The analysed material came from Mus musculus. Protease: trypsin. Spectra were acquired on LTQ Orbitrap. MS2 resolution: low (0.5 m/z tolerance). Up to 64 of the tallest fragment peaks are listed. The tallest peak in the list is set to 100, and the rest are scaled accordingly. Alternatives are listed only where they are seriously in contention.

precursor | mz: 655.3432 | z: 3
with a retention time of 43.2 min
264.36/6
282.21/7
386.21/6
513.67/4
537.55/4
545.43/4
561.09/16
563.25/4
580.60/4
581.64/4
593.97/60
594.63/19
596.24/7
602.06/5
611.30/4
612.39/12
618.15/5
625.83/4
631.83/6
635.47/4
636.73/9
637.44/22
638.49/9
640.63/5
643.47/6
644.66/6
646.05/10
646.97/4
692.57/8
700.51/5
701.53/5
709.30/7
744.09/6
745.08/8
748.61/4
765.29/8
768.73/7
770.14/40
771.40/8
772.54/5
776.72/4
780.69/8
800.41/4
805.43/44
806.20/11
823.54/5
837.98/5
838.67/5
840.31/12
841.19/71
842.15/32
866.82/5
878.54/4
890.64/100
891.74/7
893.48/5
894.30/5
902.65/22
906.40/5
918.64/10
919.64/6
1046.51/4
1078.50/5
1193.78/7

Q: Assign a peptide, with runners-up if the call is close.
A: {"ALVAAHELLC[Carbamidomethyl]DK[Label:13C(6)]PEEEK[Label:13C(6)]": "high"}

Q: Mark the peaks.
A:
- y2-18, 264.36
- b6-18, 545.43
- y14(3+), 561.09
- y9(2+), 580.60
- y15(3+), 593.97
- y10(2+), 636.73
- y5, 637.44
- y5 M+1, 638.49
- b7 or y11-18(2+), 692.57
- y11(2+), 701.53
- y12(2+), 770.14
- y6, 771.40
- y13(2+) or b8, 805.43
- y14(2+), 841.19
- y15(2+), 890.64
- b9, 918.64
- b9 M+1, 919.64
- y8, 1046.51
- b11, 1193.78